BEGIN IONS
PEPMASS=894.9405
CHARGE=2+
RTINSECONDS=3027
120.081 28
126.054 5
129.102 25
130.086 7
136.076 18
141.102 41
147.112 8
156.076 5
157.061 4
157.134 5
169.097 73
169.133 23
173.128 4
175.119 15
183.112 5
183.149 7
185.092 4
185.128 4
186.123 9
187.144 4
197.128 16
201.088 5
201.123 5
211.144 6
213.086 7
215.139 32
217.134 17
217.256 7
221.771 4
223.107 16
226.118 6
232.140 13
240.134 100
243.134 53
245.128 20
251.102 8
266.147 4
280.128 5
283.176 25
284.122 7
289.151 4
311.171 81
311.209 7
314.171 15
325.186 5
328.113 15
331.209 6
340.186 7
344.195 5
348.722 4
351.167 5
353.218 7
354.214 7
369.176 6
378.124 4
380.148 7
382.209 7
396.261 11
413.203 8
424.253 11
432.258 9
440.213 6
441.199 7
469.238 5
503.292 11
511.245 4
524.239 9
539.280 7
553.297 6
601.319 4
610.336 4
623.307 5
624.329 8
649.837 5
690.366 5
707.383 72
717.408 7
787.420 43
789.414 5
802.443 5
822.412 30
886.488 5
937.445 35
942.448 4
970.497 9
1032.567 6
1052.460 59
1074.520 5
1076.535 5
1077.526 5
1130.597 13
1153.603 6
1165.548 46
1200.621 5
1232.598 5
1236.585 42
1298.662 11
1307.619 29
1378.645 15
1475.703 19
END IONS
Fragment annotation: y1 = 175.119; y2 = 232.140; y3 = 331.209; y4 = 432.258; y5 = 503.292; y7 = 707.383; y8 = 822.412; y9 = 937.445; y10 = 1052.460; y11 = 1165.548; y12 = 1236.585; y13 = 1307.619; y14 = 1378.645; y15 = 1475.703; b2 = 243.134; b3 = 314.171; b6 = 553.297; b7 = 624.329; a2 = 215.139; internal-APA = 240.134; internal-APAA = 311.171; internal-EAPA = 369.176; internal-PAAAI = 424.253; internal-PAAAID = 539.280; imm(F) = 120.081
Matches: {"IEAPAAAIDDDGFATVGR": "99%"}
Precursor neutral mass: 1787.866 Da | Order not fixed by the main ion series: I1-E2, G12-F13

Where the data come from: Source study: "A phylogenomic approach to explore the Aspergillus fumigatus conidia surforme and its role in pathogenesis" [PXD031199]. Experimental condition: material: conidial surface peptides (trypsin shaving); medium: potato dextrose agar. The protease used was trypsin. Recorded on Q Exactive HF.